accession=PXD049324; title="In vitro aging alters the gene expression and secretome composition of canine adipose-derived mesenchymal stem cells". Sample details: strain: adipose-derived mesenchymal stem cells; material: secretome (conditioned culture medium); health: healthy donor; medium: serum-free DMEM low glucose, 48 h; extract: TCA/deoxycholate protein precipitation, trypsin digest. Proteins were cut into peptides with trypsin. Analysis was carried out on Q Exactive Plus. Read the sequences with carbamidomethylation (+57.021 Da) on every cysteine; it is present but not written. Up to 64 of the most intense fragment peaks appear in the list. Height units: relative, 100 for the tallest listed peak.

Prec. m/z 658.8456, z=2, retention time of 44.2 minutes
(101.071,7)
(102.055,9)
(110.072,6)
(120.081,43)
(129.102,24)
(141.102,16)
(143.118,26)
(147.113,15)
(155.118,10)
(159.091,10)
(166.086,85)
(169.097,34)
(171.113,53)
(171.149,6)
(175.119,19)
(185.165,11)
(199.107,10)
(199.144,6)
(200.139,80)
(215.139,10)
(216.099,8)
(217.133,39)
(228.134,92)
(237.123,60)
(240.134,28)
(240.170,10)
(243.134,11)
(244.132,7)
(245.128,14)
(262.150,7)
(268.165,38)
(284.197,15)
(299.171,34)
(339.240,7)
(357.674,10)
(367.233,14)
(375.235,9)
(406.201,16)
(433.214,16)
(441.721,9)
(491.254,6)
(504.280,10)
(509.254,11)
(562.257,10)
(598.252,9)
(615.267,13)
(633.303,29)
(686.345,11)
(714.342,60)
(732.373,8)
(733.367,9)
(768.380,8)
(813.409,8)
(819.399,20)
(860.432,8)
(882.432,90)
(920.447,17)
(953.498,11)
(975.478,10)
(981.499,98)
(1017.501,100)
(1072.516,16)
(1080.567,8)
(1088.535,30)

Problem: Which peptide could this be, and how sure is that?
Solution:
1. KDENQVPAVVAF (prob. 0.99)

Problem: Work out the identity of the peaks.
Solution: 981.499 [b9+], 882.432 [b8+], 166.086 [y1+], 714.342 [b6+], 237.123 [y2+], 120.081 [imm F], 268.165 [internal VPA], 406.201 [b7++], 367.233 [internal VPAV], 686.345 [a6+], 357.674 [b6++], 441.721 [b8++], 598.252 [b5-NH3+], 102.055 [imm E], 1080.567 [b10+], 101.071 [imm Q], 244.132 [b2+], 491.254 [b9++]

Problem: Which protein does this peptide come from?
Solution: Nidogen 1 (A0A8C0PV30), residues 210 to 221; number of other genes with the same peptide: 5.